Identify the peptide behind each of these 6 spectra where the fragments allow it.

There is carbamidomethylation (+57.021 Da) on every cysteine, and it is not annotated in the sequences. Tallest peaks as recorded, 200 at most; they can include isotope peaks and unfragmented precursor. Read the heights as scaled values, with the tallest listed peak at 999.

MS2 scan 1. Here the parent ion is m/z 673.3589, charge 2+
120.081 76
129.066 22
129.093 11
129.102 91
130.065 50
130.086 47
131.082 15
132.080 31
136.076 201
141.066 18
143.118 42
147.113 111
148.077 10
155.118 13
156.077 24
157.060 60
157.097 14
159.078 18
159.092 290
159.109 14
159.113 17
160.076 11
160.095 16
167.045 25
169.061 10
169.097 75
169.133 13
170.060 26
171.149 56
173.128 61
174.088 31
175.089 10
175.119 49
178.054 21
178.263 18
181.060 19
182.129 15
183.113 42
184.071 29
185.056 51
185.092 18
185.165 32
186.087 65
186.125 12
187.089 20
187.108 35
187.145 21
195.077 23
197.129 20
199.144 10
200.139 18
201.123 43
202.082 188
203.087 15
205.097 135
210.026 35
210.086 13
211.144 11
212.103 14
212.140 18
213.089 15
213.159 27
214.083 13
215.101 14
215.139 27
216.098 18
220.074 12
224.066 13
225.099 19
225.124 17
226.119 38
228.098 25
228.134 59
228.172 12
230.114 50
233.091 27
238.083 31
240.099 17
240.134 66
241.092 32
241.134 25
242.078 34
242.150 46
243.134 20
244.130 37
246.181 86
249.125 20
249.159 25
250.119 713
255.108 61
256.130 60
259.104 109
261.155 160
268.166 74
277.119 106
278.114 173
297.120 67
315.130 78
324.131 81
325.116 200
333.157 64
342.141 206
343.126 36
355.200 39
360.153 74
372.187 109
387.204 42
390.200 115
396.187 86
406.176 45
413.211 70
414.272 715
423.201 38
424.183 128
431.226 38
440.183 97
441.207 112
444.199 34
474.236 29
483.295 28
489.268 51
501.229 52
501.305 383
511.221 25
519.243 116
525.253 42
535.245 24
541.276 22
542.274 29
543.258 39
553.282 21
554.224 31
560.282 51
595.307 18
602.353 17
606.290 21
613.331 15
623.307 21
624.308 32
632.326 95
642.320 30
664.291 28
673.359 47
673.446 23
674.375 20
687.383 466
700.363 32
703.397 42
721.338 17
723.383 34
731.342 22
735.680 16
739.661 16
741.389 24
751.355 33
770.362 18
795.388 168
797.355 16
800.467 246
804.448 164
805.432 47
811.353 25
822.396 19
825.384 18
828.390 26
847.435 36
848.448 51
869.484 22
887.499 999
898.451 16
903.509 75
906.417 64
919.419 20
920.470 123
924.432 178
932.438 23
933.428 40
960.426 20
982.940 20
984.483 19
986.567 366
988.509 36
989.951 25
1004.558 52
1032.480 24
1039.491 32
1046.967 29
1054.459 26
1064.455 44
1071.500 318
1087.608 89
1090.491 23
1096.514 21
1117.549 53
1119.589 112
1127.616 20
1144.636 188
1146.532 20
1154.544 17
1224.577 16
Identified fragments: y1 147.113, y2 246.181, y4 414.272, y5 501.305, y6 687.383, y7 800.467, y8 887.499, y9 986.567, y10 1087.608, y11 1144.636, b2 202.082, b3 259.104, b4 360.153, y1-18 129.102, y1-17 130.086, y2-18 228.172, y5-18 483.295, y8-18 869.484, y11-17 1127.616, b2-18 184.071, b2-17 185.056, b3-18 241.092, b3-17 242.078, b4-18 342.141, b4-17 343.126, b5-18 441.207, b8-17 828.390, a2 174.088, precursor^2+ 673.359, internal GT-28 131.082, internal GT-18 141.066, internal SP-28 157.097, internal GT 159.078, internal VS-28 159.113, internal PA 169.097, internal TV-28 173.128, internal TV-18 183.113, internal SP 185.092, internal VS 187.108, internal TV 201.123, internal SPA 256.130, internal PAV 268.166, internal SPAV 355.200, internal NGTV 372.187, internal SLW 387.204, internal SLWS 474.236, imm. W 159.092, a2 13C 175.089, b2 13C 203.087
Best hit: SNGTVSLWSPAVK
Posterior probability: 99%
Other candidates: none found
Chemical formula: C60H96N16O19 | Intensity explained: 44% | Measured neutral mass: 1344.703 Da | Specificity: one end was not made by the enzyme

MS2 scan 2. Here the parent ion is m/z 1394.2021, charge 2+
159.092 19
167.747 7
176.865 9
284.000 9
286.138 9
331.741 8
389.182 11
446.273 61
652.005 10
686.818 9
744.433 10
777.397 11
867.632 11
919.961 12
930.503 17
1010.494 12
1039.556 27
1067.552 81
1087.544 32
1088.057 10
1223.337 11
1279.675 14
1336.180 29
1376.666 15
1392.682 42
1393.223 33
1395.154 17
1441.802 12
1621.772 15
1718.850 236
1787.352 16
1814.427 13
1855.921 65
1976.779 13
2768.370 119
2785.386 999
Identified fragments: y4 446.273, y10 1010.494, y16 1718.850, y17 1855.921, b3 286.138, b9 930.503, b10 1067.552, a10 1039.556, precursor 2785.386, imm. W 159.092
Best hit: DLGVLDVAFHPTQPWVFSSGADGTIR at M+2
Posterior probability: 60%
Other candidates: none found
Measured neutral mass: 2786.390 Da (M+2 peak)

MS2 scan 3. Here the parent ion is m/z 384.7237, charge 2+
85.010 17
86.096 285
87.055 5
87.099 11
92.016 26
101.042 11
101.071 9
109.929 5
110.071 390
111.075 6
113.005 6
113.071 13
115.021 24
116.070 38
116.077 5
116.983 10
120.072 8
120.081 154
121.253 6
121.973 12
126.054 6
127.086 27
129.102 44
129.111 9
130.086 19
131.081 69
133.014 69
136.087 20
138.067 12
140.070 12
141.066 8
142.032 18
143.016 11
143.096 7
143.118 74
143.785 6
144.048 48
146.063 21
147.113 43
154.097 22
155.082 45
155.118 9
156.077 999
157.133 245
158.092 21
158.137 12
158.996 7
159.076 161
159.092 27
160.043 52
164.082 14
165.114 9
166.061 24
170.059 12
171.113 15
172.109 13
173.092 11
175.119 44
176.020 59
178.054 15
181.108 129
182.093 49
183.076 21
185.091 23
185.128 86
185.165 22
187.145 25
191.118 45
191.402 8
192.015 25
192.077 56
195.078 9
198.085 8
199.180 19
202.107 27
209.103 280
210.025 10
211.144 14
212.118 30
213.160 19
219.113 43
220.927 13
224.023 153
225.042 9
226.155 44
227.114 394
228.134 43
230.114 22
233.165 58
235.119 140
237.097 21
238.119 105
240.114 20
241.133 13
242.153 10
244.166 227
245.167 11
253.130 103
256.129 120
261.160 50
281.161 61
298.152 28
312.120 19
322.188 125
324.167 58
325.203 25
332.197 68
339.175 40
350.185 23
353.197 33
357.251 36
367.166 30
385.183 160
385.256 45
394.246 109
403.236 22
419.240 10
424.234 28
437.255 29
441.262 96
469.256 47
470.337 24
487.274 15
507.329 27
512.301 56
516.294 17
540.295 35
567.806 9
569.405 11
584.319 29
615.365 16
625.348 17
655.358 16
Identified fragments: y1 116.070, y2 253.130, y3 324.167, y4 437.255, y5 584.319, y6 655.358, b2 185.128, b3 332.197, y2-18 235.119, y4-18 419.240, a2 157.133, internal IAH 322.188, internal AFIA 403.236, internal FIAH 469.256, imm. L/I 86.096, imm. H 110.071, imm. F 120.081, imm. L/I 13C 87.099, imm. H 13C 111.075, a2 13C 158.137
Best hit: LAFIAHP
Posterior probability: 75%
Other candidates: none found
Measured neutral mass: 767.433 Da

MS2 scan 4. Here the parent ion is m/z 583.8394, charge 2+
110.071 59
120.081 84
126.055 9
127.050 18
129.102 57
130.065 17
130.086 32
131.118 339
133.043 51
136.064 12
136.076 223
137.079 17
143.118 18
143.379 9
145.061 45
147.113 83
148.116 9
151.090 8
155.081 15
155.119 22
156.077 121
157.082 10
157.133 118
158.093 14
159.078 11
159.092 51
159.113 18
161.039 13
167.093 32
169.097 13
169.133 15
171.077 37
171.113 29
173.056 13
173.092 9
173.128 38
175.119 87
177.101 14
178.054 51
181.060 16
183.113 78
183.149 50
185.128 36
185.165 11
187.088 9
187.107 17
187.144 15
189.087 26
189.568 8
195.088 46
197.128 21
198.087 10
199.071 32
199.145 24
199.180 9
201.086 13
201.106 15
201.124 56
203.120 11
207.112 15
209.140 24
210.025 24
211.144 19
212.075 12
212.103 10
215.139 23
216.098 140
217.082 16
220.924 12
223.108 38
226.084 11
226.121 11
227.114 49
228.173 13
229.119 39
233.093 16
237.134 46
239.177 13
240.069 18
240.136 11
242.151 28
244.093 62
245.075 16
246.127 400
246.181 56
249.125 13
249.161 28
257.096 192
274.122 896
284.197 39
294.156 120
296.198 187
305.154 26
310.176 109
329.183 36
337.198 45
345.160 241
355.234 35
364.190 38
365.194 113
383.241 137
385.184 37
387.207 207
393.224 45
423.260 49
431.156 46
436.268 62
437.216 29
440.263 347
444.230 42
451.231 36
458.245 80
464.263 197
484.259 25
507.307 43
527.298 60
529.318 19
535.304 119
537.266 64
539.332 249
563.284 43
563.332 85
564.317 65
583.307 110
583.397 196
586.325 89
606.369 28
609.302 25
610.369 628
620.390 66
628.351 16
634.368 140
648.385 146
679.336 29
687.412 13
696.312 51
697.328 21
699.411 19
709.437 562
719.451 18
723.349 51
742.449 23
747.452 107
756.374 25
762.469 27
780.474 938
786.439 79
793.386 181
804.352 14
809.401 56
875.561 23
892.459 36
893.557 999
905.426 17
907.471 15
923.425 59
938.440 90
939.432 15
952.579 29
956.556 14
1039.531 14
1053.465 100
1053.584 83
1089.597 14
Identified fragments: y1 147.113, y2 246.181, y3 383.241, y4 440.263, y5 539.332, y6 610.369, y7 709.437, y8 780.474, y9 893.557, y10 1053.584, y10^2+ 527.298, b2 274.122, b3 387.207, b4 458.245, b6 628.351, y1-18 129.102, y1-17 130.086, y2-18 228.173, a2 246.127, internal AV-28 143.118, internal LA-28 157.133, internal GH-28 167.093, internal AV 171.113, internal LA 185.128, internal GH 195.088, internal HV-28 209.140, internal HV 237.134, internal AVA 242.151, internal LAV 284.197, internal VGH 294.156, internal CLA 345.160, internal LAVA 355.234, internal AVGH 365.194, internal VGHV 393.224, internal CLAV 444.230, imm. H 110.071, imm. C(cam) 133.043, y1 13C 148.116
Best hit: LCLAVAVGHVK
Posterior probability: 99%
Other candidates: none found
Chemical formula: C52H91N15O13S | Intensity explained: 54% | Measured neutral mass: 1165.664 Da | Specificity: one end was not made by the enzyme

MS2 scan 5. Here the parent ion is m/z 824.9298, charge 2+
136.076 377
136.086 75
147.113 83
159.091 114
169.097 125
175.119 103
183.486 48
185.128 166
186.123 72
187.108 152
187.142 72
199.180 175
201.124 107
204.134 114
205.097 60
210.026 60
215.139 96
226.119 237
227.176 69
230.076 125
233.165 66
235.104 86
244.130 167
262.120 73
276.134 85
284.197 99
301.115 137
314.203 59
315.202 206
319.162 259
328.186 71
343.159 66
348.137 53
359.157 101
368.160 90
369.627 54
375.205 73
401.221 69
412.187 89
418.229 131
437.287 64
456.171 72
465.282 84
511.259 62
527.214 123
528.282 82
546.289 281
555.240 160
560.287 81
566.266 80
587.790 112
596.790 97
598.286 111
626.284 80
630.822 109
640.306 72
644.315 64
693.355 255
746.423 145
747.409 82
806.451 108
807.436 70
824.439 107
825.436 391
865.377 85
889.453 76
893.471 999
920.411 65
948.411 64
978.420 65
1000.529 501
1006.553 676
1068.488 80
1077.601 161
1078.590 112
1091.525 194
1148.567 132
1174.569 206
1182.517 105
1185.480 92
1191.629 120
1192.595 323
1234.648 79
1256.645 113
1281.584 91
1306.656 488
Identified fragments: y1 147.113, y2 204.134, y3 319.162, y4 418.229, y5 546.289, y6 693.355, y7 806.451, y8 893.471, y9 1006.553, y10 1077.601, y11 1191.629, y12 1306.656, b2 187.108, b3 244.130, y2-18 186.123, y5-18 528.282, b2-18 169.097, b3-18 226.119, b6-17 555.240, b7-17 626.284, internal AI 185.128, internal IS 201.124, internal DN 230.076, internal FQ 276.134, internal DNA 301.115, internal QVD 343.159, internal SGVD 359.157, internal FQV 375.205
Best hit: VSGVDNAISLFQVDGK
Posterior probability: 99%
Other candidates: none found
Chemical formula: C72H117N19O25 | Intensity explained: 46% | Measured neutral mass: 1647.845 Da | Specificity: one end was not made by the enzyme

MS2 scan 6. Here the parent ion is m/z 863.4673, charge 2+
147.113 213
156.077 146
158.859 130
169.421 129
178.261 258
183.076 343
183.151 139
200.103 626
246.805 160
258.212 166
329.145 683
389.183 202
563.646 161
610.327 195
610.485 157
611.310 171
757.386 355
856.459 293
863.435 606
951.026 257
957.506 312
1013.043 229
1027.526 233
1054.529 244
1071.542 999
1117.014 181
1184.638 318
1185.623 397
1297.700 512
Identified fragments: y1 147.113, y5 610.327, y6 757.386, y7 856.459, y8 957.506, y9 1071.542, y10 1184.638, y11 1297.700, b2 200.103, b3 329.145, y9-17 1054.529, b2-17 183.076
Best hit: AQEVLINTVFQTYAK at M+1
Posterior probability: 99%
Other candidates: none found
Chemical formula: C79H125N19O24 | Intensity explained: 58% | Measured neutral mass: 1724.920 Da (M+1 peak)

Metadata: Organism: Mus musculus. Cleaved with trypsin. MS instrument: Orbitrap Fusion Lumos. Where isotope peaks gave a fragment's charge, it was converted to its singly charged m/z.